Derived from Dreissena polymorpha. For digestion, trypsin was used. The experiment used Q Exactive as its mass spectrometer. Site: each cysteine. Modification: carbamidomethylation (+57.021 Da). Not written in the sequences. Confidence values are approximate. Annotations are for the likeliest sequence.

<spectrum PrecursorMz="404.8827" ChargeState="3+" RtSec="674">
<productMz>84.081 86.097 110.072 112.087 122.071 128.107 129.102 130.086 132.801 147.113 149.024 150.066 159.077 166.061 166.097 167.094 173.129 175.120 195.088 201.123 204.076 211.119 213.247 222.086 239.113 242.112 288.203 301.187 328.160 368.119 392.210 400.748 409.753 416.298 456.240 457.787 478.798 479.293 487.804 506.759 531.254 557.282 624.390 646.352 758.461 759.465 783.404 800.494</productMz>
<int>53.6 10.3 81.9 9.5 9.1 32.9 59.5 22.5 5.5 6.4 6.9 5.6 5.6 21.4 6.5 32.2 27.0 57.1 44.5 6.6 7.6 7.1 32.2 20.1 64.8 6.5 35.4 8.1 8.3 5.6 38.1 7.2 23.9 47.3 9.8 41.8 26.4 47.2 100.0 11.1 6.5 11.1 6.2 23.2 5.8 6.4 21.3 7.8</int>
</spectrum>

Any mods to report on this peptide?
No, none.

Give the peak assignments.
84.081 is Imm-K-NH3, 86.097 is Imm-L/I, 110.072 is Imm-H, 112.087 is Imm-R-NH3, 129.102 is y1-H2O, 130.086 is y1-NH3, 147.113 is y1, 173.129 is a2, 201.123 is b2, 368.119 is HDD internal, 392.210 is y6++, 416.298 is y3, 456.240 is y8++, 506.759 is y9++, 557.282 is y10++, 646.352 is y5, 783.404 is y6

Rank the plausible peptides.
VTTGAHDDLRK - 0.99

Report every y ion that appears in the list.
y1, y3, y5, y6, y8, y9 and y10.

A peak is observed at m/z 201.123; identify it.
m/z 201.123 is b2: the first 2 residues (VT), charge 1+.